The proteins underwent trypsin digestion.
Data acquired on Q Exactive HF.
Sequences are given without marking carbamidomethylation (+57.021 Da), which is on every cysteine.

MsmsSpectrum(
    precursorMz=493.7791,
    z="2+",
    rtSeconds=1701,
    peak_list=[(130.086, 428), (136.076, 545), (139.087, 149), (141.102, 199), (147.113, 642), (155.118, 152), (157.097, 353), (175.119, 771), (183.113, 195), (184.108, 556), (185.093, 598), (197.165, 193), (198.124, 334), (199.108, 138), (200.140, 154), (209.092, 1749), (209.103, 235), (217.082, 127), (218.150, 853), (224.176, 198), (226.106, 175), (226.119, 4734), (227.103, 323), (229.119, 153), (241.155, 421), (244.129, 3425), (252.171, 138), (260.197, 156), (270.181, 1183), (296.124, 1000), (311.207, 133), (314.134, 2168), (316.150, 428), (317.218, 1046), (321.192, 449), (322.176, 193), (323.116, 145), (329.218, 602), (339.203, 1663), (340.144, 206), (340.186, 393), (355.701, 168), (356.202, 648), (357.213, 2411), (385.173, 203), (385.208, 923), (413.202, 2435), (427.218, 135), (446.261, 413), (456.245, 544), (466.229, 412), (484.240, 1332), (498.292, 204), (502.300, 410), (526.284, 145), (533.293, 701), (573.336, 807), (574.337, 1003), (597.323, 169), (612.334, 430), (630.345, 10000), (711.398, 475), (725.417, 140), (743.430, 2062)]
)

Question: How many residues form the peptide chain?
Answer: Its length is 9 residues.

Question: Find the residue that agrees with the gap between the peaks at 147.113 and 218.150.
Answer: The gap equals 71.037 and corresponds to alanine (A), which has a residue mass of 71.037.

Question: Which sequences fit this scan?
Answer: DKIPSEVAK (secure, 99%)

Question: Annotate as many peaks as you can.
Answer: 147.113 (y1+), 218.150 (y2+), 317.218 (y3+), 446.261 (y4+), 533.293 (y5+), 630.345 (y6+), 743.430 (y7+), 244.129 (b2+), 357.213 (b3+), 385.208 (b7++), 130.086 (y1-NH3+), 200.140 (y2-H2O+), 612.334 (y6-H2O+), 725.417 (y7-H2O+), 226.119 (b2-H2O+), 227.103 (b2-NH3+), 339.203 (b3-H2O+), 340.186 (b3-NH3+), 329.218 (a3+), 157.097 (internal PS-CO), 185.093 (internal PS), 217.082 (internal SE), 229.119 (internal EV), 296.124 (internal PSE-H2O), 314.134 (internal PSE), 316.150 (internal SEV), 413.202 (internal PSEV), 427.218 (internal IPSE), 484.240 (internal PSEVA)

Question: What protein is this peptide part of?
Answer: Heat shock 70 kDa protein, mitochondrial (KK1_003471, A0A151SQZ2), residues 604 to 612.

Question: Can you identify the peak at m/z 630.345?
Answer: At m/z 630.345 the ion is y6+, which denotes the last 6 residues (PSEVAK), charge 1+.